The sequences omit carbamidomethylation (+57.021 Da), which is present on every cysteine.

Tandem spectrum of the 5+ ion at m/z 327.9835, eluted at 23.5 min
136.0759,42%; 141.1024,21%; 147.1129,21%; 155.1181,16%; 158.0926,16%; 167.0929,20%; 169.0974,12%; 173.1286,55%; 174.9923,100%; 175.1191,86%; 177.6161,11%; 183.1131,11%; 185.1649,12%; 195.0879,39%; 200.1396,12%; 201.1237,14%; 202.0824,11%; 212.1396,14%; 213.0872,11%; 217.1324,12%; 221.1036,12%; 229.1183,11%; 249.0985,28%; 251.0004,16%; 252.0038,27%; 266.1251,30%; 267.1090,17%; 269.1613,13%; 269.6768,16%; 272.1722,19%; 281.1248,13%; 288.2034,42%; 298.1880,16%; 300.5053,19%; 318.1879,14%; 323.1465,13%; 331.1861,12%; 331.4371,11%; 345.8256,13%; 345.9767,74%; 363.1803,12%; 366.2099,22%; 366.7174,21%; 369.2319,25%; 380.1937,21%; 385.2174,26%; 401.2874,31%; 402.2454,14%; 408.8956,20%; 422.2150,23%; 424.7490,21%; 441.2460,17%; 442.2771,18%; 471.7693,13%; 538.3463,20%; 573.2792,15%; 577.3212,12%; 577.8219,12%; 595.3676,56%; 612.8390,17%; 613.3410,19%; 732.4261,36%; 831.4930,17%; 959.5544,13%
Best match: GGSLPAGHQVHGHILR
Estimated confidence: 0.99
Molecular formula: C71H114N26O19
Theoretical neutral mass: 1634.8754 Da
Mass error: +3.5 ppm
Observed mass: 1634.881 Da
Order not fixed by the main ion series: G1-S3
Ions assigned:
175.1191 y(1)
288.2034 y(2)
401.2874 y(3)
538.3463 y(4)
269.6768 y(4)(2+)
595.3676 y(5)
298.1880 y(5)(2+)
732.4261 y(6)
366.7174 y(6)(2+)
831.4930 y(7)
959.5544 y(8)
366.2099 y(9)(3+)
577.3212 y(10)(2+)
385.2174 y(10)(3+)
612.8390 y(11)(2+)
408.8956 y(11)(3+)
441.2460 y(12)(3+)
202.0824 b(3)
158.0926 y(1)-NH3
471.7693 y(8)-NH3(2+)
266.1251 internal AGH
323.1465 internal GHQ
363.1803 internal PAGH
422.2150 internal GHQV
577.8219 y(10)(2+) isotope
613.3410 y(11)(2+) isotope

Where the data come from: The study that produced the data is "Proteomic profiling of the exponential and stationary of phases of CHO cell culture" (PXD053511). organism=Cricetulus griseus. Conditions of this sample: strain: CHO-K1GS (non-antibody producing); material: cell pellet; medium: CD FortiCHO with 4 mM L-glutamine; treatment: cycloheximide before harvest; dose: 100 µg/ml for 5 min; time: 96 h (exponential phase). Enzyme used for proteolysis: trypsin. Instrument and fragmentation method: Orbitrap Eclipse, HCD.